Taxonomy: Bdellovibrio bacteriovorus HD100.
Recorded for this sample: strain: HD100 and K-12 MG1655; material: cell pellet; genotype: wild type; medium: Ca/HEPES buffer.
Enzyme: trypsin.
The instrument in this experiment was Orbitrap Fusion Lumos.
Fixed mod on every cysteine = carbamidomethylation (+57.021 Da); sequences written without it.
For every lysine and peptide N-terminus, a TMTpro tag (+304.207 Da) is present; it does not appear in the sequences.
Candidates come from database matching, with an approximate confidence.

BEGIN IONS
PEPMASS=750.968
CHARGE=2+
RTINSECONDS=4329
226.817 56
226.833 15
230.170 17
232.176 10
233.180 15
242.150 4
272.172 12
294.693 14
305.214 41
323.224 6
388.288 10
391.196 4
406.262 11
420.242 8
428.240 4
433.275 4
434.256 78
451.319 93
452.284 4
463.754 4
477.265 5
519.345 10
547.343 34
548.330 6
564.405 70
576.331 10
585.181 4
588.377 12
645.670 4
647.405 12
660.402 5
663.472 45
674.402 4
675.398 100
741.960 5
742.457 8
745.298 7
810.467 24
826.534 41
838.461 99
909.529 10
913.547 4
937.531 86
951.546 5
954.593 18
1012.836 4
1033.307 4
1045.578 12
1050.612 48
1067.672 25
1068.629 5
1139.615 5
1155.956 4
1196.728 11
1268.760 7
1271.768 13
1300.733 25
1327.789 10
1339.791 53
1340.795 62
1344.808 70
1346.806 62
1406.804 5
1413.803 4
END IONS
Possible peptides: {"ELQYVLK": "firm, 99%"}
Intensity explained: 59% | Bonds covered: 6 of 6 | Protein match: Uncharacterized protein (Bd2109, Q6MLA6) | Protein positions: 121-127 | Organism: Bdellovibrio bacteriovorus | Neutral mass: 1499.921 Da | Stretches of unproven order: none
Fragment ions:
mz,ion
451.319,y1
564.405,y2
663.472,y3
826.534,y4
954.593,y5
1067.672,y6
434.256,b1
547.343,b2
675.398,b3
838.461,b4
937.531,b5
1050.612,b6
406.262,a1
519.345,a2
647.405,a3
810.467,a4
909.529,a5
741.960,prec-H2O^2+
742.457,prec-NH3^2+
242.150,internal LQ
391.196,internal QYV
305.214,intact tag